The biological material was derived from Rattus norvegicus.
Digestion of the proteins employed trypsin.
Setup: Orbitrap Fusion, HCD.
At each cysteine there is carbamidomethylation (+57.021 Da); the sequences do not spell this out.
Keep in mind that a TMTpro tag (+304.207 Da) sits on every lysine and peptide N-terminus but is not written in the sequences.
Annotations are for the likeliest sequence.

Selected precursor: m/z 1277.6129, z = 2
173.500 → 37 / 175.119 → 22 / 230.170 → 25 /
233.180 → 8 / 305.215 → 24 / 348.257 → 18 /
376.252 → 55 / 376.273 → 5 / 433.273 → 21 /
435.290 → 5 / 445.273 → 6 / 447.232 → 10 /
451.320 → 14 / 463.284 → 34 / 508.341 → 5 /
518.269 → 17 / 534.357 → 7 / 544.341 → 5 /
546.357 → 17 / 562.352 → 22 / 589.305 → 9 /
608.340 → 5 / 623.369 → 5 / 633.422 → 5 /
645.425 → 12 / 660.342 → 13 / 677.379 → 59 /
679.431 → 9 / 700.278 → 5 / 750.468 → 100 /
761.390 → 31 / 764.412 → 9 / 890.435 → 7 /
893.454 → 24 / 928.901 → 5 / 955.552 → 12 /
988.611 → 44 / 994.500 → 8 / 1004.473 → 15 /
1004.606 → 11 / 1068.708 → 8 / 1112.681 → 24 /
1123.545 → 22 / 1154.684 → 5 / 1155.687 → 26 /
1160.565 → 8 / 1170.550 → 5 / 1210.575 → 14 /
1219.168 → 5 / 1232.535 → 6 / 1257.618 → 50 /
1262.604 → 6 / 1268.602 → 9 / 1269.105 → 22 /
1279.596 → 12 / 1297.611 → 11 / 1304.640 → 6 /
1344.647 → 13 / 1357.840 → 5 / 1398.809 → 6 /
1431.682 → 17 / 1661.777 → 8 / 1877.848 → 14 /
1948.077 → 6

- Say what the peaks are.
  y1 at 175.119, y4 at 447.232, y5 at 518.269, y6 at 589.305, y7 at 660.342, y8 at 761.390, y9 at 890.435, y10 at 1004.473, y12 at 1160.565, y13 at 1257.618, y14 at 1344.647, y15 at 1431.682, y17 at 1661.777, y19 at 1877.848, b1 at 376.252, b2 at 463.284, b3 at 562.352, b4 at 677.379, b5 at 764.412, b6 at 893.454, b7 at 994.500, b8 at 1123.545, b9 at 1210.575, b10 at 1297.611, b2-H2O at 445.273, b3-H2O at 544.341, b10-H2O at 1279.596, a1 at 348.257, a2 at 435.290, a3 at 534.357, prec-H2O²⁺ at 1268.602, prec-NH3²⁺ at 1269.105, intact tag at 305.215

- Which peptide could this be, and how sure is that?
    ASVDSETESSPGVNETAAASGQR (99%)

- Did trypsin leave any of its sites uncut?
  No.

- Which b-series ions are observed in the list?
  b1, b2, b3, b4, b5, b6, b7, b8, b9 and b10.

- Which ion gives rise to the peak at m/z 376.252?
  The ion observed at m/z 376.252 is b1. It represents the first residue (A), charge 1+.